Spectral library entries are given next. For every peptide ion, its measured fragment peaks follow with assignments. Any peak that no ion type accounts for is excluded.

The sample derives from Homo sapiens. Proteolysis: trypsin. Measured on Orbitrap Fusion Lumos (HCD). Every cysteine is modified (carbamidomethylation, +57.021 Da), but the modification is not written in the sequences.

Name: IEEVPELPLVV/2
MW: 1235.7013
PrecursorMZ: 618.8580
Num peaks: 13
215.139 24 a2
217.155 30 y2
243.134 62 b2
310.212 21 PLV internal
340.186 42 PEL internal
372.176 56 b3
427.290 49 y4
471.246 26 b4
550.322 28 PELPL internal
649.393 39 PELPLV internal
697.342 38 b6
810.424 100 b7
1020.560 46 b9
Confidence: very strong

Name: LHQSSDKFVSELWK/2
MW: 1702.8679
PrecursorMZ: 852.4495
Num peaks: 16
147.113 18 y1
159.092 22 imm(W)
223.155 23 a2
251.150 100 b2
333.192 38 y2
379.209 32 b3
446.277 12 y3
662.351 19 y5
795.899 21 y13++
796.399 30 b7
843.927 12 precursor-NH3++
1258.602 14 b11
1325.670 31 y11
1371.687 17 b12
1436.705 21 y12-NH3
1453.728 23 y12
Confidence: strong

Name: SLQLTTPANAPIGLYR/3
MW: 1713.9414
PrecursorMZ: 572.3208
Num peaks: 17
173.128 36 a2
175.119 10 y1
201.123 28 b2
215.139 8 LT internal
242.150 9 LQ internal
283.140 16 PAN internal
329.182 14 b3
359.716 26 y6++
508.288 35 y4
536.300 11 y10++
621.372 25 y5
626.351 12 b6-H2O
718.424 100 y6
789.461 13 y7
903.504 17 y8
974.539 7 y9
1071.591 13 y10
Confidence: very strong

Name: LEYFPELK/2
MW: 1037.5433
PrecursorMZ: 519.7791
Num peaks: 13
120.081 61 imm(F)
129.102 27 y1-H2O
136.076 38 imm(Y)
147.113 17 y1
215.139 90 a2
227.103 21 PE internal
243.134 57 b2
260.197 30 y2
340.187 19 PEL internal
486.293 100 y4
633.361 27 y5
796.425 80 y6
925.467 34 y7
Confidence: very strong